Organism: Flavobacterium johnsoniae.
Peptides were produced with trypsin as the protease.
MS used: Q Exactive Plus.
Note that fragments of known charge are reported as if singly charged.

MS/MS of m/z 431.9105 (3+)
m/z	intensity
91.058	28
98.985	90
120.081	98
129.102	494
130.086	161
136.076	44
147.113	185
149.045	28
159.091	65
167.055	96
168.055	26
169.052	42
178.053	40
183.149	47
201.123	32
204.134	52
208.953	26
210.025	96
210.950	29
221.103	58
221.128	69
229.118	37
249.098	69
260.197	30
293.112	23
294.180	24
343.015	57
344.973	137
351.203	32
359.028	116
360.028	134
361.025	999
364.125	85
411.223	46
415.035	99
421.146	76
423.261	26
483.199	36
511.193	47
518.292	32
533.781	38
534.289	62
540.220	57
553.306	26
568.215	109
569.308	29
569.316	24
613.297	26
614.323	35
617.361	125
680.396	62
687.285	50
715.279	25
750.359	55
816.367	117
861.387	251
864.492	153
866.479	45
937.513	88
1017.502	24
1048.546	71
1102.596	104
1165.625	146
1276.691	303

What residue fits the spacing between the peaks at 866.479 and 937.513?
It works out to 71.034, which fits alanine (A) (residue mass 71.037).

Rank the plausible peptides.
KVEAWKEYLK
Estimated confidence: 0.99

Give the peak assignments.
y1 147.11, y2 260.20, y3 423.26, y5 680.40, y6 866.48, y7 937.51, y8++ 533.78, y9 1165.63, b5 614.32, y1-H2O 129.10, y1-NH3 130.09, y4-H2O 534.29, y8-H2O 1048.55, b4-NH3 411.22, b8-NH3 1017.50, Y immonium 136.08, W immonium 159.09